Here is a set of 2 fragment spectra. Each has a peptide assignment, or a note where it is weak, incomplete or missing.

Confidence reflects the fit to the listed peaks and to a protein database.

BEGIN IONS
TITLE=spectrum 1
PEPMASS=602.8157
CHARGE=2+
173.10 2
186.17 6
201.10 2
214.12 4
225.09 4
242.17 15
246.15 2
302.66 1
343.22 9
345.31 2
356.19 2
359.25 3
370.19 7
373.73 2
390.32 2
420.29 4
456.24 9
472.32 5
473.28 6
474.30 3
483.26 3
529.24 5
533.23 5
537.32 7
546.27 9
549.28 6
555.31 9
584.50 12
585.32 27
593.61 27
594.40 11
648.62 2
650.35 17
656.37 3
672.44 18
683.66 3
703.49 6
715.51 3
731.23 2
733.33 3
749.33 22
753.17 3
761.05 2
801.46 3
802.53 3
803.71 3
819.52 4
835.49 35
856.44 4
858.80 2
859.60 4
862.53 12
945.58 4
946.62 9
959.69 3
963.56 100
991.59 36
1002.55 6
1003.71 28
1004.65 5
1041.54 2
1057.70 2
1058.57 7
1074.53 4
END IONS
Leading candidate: (+57.02)-GVEIVTEAMAK
How sure: medium
Ion assignments: 420.29: y4, 549.28: y5, 650.35: y6, 749.33: y7, 862.53: y8, 991.59: y9, 546.27: y10^2+, 214.12: b2, 343.22: b3, 456.24: b4, 555.31: b5, 656.37: b6, 856.44: b8, 1058.57: b10, 201.10: y2-NH3, 537.32: b5-H2O, 186.17: a2, 593.61: parent-H2O^2+

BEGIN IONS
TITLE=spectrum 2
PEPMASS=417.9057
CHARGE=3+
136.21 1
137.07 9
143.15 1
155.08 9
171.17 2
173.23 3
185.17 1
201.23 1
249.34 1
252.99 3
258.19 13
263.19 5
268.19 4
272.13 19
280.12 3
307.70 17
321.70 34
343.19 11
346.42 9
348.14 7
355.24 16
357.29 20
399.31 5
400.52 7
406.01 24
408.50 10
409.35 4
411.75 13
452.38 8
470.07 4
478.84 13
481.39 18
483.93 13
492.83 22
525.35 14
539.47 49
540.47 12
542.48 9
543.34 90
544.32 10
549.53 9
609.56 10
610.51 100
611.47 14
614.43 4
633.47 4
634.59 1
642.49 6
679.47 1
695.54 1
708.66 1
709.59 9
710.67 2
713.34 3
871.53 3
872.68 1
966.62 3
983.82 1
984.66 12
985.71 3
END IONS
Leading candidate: R(+10.01)TEGISTTQIK(+8.01)
How sure: low
Ion assignments: 155.08: y1, 343.19: y6^2+, 543.34: y10^2+, 549.53: b10^2+, 137.07: y1-H2O, 483.93: b9-H2O^2+ or y9-H2O^2+, 492.83: y9^2+ or b9^2+, 984.66: y9 or b9

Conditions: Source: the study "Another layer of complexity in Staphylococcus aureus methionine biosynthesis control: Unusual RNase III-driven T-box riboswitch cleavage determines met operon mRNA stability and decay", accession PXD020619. Taxon: Staphylococcus aureus subsp. aureus str. Newman. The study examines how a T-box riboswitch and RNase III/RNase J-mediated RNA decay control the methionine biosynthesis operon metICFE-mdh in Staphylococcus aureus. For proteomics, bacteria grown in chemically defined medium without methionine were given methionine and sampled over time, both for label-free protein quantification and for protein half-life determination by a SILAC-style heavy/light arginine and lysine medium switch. The protease used was trypsin. Low-resolution MS/MS; allow 0.5 m/z on fragment masses.